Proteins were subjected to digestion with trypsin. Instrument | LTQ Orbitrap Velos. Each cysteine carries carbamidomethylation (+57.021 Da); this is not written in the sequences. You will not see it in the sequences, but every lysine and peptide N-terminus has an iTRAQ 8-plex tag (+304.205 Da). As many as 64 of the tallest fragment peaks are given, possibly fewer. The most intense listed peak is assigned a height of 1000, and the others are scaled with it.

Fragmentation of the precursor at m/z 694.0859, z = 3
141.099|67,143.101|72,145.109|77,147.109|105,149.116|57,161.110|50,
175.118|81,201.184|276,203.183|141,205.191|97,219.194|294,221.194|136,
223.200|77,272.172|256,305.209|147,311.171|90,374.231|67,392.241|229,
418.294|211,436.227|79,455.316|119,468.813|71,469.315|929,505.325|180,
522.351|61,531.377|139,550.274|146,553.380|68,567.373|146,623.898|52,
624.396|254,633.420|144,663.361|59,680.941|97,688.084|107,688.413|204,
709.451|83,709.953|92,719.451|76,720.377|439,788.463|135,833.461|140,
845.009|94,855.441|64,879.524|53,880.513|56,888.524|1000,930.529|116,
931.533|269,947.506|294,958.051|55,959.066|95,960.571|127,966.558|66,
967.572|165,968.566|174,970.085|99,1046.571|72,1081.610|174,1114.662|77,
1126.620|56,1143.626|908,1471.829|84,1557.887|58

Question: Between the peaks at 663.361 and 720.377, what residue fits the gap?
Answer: Peak-to-peak difference 57.016; matches glycine (G), residue mass 57.021.

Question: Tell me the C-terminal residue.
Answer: The residue is arginine (R).

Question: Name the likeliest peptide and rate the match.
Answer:
* SLKPVNIGINGFGR, 0.99

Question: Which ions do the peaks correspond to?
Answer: 175.118 y1, 305.209 cleaved tag, 311.171 int(PVN), 392.241 b1, 436.227 y4, 469.315 b3²⁺, 505.325 b2, 550.274 y5, 567.373 b5²⁺, 624.396 b6²⁺, 663.361 y6, 680.941 b7²⁺, 688.084 prec-H2O³⁺, 688.413 prec-NH3³⁺, 709.451 b8²⁺, 709.953 b8²⁺ 13C, 720.377 y7, 788.463 y12²⁺, 833.461 y8, 845.009 y13²⁺, 947.506 y9, 1046.571 y10, 1143.626 y11